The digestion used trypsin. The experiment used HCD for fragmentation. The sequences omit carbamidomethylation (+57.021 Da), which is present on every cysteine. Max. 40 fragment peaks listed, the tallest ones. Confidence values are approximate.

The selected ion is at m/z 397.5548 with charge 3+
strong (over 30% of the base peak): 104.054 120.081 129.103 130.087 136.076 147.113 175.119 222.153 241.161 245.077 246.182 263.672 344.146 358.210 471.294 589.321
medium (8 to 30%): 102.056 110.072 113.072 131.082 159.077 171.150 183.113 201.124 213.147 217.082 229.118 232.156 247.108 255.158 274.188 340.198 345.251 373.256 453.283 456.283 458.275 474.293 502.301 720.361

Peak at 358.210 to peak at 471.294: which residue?
The gap amounts to 113.084; the matching residue is leucine or isoleucine (L/I) at residue mass 113.084.

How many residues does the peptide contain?
A total of 11 residues.

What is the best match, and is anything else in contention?
GTKALMDEVVK
Estimated confidence: confident, 99%
Competing matches: none

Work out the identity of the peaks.
102.056	E immonium
104.054	M immonium
129.103	y(1)-H2O
130.087	y(1)-NH3
131.082	a(2)
147.113	y(1)
159.077	b(2)
201.124	int EV-CO
217.082	int DE-CO
229.118	int EV
245.077	int DE
246.182	y(2)
340.198	b(4)-H2O
344.146	int DEV
345.251	y(3)
358.210	b(4)
453.283	b(5)-H2O
456.283	y(4)-H2O
471.294	b(5)
474.293	y(4)
589.321	y(5)
720.361	y(6)

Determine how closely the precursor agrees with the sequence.
The m/z calculates to 397.5532, so the error is +4.1 ppm.

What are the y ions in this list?
y1, y2, y3, y4, y5 and y6.

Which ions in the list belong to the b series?
b2, b4 and b5.

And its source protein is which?
Phosphoglycerate kinase 1 (PGK1, P00558), residues 351 to 361.